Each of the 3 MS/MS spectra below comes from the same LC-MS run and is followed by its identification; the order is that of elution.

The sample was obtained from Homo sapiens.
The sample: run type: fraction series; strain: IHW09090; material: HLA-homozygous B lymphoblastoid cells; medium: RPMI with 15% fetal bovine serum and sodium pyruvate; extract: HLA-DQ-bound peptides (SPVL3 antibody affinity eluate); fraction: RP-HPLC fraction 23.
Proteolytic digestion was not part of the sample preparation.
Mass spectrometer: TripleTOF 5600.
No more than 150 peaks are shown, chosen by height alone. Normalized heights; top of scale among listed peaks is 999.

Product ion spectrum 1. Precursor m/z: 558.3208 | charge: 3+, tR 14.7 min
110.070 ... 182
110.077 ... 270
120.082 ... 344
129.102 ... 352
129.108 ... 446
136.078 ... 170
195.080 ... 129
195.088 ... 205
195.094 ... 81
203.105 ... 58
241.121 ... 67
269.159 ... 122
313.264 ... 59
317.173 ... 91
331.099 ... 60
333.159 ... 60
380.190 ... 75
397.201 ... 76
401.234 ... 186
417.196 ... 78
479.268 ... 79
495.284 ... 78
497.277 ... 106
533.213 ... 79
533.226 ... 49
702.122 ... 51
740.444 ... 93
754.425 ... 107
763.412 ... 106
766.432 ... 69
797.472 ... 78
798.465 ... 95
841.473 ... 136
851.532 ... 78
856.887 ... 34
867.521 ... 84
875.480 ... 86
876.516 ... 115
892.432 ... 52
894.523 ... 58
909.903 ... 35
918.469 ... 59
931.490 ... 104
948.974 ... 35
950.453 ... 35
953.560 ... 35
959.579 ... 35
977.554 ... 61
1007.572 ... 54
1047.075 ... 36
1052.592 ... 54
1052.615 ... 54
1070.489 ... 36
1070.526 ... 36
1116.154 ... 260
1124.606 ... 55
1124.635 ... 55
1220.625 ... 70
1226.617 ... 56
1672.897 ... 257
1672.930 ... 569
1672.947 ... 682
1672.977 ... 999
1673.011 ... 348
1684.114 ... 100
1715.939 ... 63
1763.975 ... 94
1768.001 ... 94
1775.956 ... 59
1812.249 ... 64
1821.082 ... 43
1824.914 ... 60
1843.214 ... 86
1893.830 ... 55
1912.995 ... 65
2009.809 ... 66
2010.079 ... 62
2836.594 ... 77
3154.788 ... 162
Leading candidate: GHGAKVAAALTKAVEHL (confidence 90%)
Mods: none
Formula: C74H125N23O21
Annotated peaks:
* 1672.947 = precursor
* 195.088 = b2
* 110.070 = imm H
* 269.159 = y2
* 876.516 = b10
* 497.277 = y4
* 763.412 = b9
* 479.268 = y4-H2O
* 380.190 = y3-H2O
* 977.554 = b11
* 1052.615 = y10

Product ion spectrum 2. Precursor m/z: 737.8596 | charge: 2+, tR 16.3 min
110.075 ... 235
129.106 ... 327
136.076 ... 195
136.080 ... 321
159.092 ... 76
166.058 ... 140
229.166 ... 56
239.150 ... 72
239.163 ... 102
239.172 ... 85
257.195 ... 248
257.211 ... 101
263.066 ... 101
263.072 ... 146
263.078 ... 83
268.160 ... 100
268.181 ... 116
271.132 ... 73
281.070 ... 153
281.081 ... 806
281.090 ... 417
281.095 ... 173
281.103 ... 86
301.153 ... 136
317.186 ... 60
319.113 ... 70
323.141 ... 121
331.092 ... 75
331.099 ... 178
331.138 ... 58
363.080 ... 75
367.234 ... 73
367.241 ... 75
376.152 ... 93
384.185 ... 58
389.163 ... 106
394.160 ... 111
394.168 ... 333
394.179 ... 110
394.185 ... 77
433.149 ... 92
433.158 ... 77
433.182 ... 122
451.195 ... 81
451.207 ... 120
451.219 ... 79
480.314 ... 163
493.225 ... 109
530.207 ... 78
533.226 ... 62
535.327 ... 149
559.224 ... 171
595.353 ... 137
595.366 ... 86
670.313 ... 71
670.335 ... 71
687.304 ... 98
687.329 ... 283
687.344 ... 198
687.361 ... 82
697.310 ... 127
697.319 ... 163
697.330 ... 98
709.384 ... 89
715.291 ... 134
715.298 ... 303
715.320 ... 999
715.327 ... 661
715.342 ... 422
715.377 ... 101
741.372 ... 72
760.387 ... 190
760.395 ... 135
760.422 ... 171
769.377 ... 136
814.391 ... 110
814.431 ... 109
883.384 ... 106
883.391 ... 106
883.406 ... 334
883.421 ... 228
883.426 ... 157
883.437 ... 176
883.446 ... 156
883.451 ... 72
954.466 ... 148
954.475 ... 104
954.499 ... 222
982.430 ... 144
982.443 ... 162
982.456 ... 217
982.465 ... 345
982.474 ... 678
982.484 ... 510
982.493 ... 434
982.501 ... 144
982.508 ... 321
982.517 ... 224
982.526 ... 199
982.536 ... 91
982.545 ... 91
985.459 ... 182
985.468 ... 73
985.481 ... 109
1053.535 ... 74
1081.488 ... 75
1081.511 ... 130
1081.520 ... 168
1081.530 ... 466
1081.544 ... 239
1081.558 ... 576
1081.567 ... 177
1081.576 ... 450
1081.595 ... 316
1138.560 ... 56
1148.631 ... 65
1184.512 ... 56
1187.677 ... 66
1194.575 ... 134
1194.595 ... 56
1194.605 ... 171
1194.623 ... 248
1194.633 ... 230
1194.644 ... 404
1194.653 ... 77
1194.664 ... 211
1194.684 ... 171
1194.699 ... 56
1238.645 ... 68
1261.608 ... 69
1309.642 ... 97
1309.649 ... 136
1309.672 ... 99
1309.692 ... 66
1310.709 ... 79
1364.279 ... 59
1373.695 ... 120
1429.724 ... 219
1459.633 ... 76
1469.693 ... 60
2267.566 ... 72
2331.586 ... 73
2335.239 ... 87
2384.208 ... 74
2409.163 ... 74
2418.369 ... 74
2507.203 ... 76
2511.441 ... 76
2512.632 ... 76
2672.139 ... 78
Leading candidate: KGDEEGVPAVVIDM(+15.99) (confidence 99%)
Mods: oxidation on M14
Formula: C62H103N15O24S
Annotated peaks:
* 281.081 = y2
* 715.327 = b7
* 1081.558 = b11
* 982.484 = b10
* 394.168 = y3
* 687.329 = a7
* 1194.633 = b12
* 883.421 = b9
* 760.387 = y7
* 697.319 = b7-H2O
* 263.072 = y2-H2O
* 301.153 = b3
* 493.225 = y4
* 1309.672 = b13
* 376.152 = y3-H2O
* 367.234 = internal VPAV

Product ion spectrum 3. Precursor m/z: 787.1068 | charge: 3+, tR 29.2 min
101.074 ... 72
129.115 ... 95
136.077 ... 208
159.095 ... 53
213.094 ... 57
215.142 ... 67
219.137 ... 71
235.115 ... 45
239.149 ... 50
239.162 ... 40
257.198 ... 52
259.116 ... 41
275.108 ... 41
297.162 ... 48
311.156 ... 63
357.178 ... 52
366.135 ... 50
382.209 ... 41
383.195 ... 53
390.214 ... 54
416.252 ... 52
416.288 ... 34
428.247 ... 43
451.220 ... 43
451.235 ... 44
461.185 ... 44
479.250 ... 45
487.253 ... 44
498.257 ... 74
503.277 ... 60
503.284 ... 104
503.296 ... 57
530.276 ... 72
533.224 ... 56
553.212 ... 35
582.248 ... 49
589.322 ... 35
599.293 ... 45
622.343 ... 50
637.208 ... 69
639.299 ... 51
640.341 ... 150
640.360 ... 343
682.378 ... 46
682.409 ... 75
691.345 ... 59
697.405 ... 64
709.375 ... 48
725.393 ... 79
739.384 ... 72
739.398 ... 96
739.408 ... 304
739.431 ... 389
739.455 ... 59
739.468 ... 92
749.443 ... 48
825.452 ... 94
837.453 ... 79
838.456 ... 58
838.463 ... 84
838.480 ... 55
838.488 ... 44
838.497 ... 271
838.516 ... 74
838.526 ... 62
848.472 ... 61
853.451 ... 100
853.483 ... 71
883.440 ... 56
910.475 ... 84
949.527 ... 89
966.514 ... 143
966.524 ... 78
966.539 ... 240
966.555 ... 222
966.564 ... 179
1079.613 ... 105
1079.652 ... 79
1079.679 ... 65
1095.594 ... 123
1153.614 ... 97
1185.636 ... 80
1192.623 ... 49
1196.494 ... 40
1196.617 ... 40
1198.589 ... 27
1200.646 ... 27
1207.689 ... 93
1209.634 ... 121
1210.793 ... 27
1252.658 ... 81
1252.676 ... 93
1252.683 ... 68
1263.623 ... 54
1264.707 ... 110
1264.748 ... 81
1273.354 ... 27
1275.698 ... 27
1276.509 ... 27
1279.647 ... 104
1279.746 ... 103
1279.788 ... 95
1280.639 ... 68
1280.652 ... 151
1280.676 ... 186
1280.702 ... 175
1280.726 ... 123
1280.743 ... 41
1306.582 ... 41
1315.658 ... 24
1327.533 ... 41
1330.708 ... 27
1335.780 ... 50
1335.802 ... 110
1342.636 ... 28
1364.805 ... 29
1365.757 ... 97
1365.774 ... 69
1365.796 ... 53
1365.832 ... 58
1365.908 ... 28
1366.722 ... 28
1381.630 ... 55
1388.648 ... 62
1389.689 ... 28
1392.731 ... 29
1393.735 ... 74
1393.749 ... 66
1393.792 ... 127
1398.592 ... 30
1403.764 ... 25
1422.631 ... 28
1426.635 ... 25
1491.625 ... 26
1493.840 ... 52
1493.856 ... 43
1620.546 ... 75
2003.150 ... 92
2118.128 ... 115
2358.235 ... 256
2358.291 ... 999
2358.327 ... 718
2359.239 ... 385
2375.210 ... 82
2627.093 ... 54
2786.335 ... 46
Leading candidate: GALDAQLRQAAGGALQVVHSRQL (confidence 99%)
Mods: none
Formula: C100H171N35O31
Annotated peaks:
* 739.431 = y6
* 640.360 = y5
* 838.497 = y7
* 966.555 = y8
* 1280.676 = b14
* 1095.594 = b11
* 1209.634 = b13
* 2118.128 = y20
* 1264.707 = y12
* 1079.613 = y9
* 1365.757 = a15
* 129.115 = imm R
* 825.452 = b8
* 1207.689 = y11
* 2003.150 = y19
* 949.527 = y8-NH3
* 837.453 = y16-NH3^2
* 1252.683 = a14
* 1393.749 = b15
* 503.296 = y4
* 1263.623 = b14-NH3
* 357.178 = b4
* 622.343 = y5-H2O
* 1335.780 = y13
* 1192.623 = b13-NH3